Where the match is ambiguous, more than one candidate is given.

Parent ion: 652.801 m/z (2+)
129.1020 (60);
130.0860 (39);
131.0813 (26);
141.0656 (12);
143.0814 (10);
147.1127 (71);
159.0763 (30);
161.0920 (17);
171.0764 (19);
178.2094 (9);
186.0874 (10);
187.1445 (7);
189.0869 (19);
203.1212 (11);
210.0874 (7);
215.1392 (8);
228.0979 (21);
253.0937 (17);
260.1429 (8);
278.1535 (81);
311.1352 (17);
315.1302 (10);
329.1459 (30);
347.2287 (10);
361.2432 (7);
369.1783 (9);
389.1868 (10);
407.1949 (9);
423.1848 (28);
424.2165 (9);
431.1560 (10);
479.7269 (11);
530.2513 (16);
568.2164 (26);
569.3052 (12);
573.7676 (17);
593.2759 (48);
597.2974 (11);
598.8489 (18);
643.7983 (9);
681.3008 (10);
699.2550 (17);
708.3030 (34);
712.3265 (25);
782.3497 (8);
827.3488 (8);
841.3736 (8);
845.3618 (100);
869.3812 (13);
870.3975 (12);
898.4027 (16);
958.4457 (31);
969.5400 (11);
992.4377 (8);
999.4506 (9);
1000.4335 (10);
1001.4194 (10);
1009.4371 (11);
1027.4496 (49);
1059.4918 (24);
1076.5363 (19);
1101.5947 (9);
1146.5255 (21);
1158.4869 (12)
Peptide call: GTSTLHDWEMK
Chance of being right: 0.99
Other possibilities: none
Modifications: none; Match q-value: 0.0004; Order not shown by the fragments: G1-T2
Assignments: {"y6": 845.3618, "y2": 278.1535, "y1": 147.1127, "y1-H2O": 129.1020, "b9": 1027.4496, "y4": 593.2759, "y1-NH3": 130.0860, "y5": 708.3030, "y7": 958.4457, "b4-H2O": 329.1459, "b2": 159.0763, "y6^2+": 423.1848, "internal HDWE": 568.2164, "a2": 131.0813, "b7": 712.3265, "y8": 1059.4918, "b3-H2O": 228.0979, "y9": 1146.5255, "internal TS-H2O": 171.0764, "internal TS": 189.0869, "y9^2+": 573.7676, "internal HD": 253.0937, "internal TS-CO": 161.0920, "b8": 898.4027, "y8^2+": 530.2513, "b2-H2O": 141.0656, "a6": 569.3052, "b10": 1158.4869, "b6": 597.2974, "b9-H2O": 1009.4371, "y7^2+": 479.7269, "y3-H2O": 389.1868, "internal DWE": 431.1560, "a9": 999.4506, "y3": 407.1949, "prec-H2O^2+": 643.7983, "internal TL": 215.1392, "y6-H2O": 827.3488, "y2-H2O": 260.1429, "internal TL-CO": 187.1445}

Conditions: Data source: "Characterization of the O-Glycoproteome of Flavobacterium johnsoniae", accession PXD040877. Organism: Flavobacterium johnsoniae UW101. Proteolysis: trypsin. MS instrument: Orbitrap Fusion Lumos.